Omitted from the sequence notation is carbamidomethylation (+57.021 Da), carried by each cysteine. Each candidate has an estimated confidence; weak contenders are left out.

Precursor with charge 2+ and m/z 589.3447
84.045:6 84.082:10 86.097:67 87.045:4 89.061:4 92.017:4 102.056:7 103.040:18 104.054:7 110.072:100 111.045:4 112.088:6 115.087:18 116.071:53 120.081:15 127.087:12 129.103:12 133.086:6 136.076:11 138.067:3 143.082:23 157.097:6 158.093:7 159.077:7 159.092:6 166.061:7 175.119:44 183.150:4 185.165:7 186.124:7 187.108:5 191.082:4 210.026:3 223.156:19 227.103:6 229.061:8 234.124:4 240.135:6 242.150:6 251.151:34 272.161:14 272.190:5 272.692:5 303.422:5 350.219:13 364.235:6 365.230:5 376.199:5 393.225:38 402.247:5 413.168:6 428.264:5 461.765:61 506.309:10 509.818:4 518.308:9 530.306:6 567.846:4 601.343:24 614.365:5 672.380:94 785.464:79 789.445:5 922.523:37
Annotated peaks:
84.045: immonium Q-NH3
86.097: immonium L/I
110.072: immonium H
112.088: immonium R-NH3
115.087: a(1)
129.103: internal GV-CO
143.082: b(1)
157.097: internal GV
158.093: y(1)-NH3
175.119: y(1)
223.156: internal IH-CO
251.151: internal IH
364.235: internal IHL
365.230: a(3)
393.225: b(3)
402.247: y(4)
461.765: y(9)++
506.309: b(4)
518.308: y(10)++
530.306: y(5)
601.343: y(6)
672.380: y(7)
785.464: y(8)
922.523: y(9)
Rank 1: [+43.0058]-VIHLAAQAGVR (90%)
Modifications: carbamylation on the N-terminus
Chemical formula: C51H88N18O14
Calculated monoisotopic mass: 1176.6727 Da
Precursor error: +1.8 ppm
Bond coverage: 8 of 10
Organism: Candidatus Nitrospira
Order taken from the database: A8-V10

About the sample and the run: The sample was prepared from Candidatus Nitrospira inopinata. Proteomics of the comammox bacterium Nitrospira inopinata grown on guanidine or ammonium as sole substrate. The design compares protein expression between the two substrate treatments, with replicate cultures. The peptides come from proteins digested with trypsin. Mass spectrometer Q Exactive HF, fragmentation HCD.